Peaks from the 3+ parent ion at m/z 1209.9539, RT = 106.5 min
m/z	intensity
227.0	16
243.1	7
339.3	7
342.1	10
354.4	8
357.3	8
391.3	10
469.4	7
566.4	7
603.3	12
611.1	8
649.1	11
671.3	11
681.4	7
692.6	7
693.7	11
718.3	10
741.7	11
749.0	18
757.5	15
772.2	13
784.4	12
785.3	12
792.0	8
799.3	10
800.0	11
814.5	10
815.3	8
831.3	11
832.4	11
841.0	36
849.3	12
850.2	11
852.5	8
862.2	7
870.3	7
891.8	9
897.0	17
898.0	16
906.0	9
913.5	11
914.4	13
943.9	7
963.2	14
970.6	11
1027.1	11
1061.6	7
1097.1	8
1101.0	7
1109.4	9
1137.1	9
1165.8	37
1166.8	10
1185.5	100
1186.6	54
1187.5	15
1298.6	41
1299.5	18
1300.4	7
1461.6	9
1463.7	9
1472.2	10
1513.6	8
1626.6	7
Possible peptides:
#1 ANRTDLIEQTNQEIAILENYLPEQLDDVELK (confidence 99%)
Modified residues: none; Monoisotopic mass: 3626.8316 Da; Precursor mass error: +2.3 ppm; Explained intensity: 41%; Bond coverage: 14 of 30; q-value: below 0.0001; Protein's organism: Filifactor alocis; Precursor neutral mass: 3626.840 Da
Ions assigned:
243.1,y2-NH3
342.1,b3
603.3,y5
671.3,b6
718.3,y6
757.5,b13++
784.4,b7
831.3,y7
849.3,b15++
897.0,b16-H2O++
906.0,b16++
913.5,b8
1027.1,b18++
1165.8,b20++
1185.5,y10
1298.6,y11
1299.5,y11 isotope
1461.6,y12
1513.6,b13

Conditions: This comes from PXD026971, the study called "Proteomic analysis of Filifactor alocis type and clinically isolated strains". In terms of species, the sample is from Filifactor alocis. Experimental condition: material: cells; medium: fastidious anaerobe agar; time: 3 days; extract: tryptic digest (PreOmics iST). Digestion protease: trypsin. Instrument used: Orbitrap Fusion. Fragmentation used: HCD. MS2 resolution: low (0.5 m/z tolerance).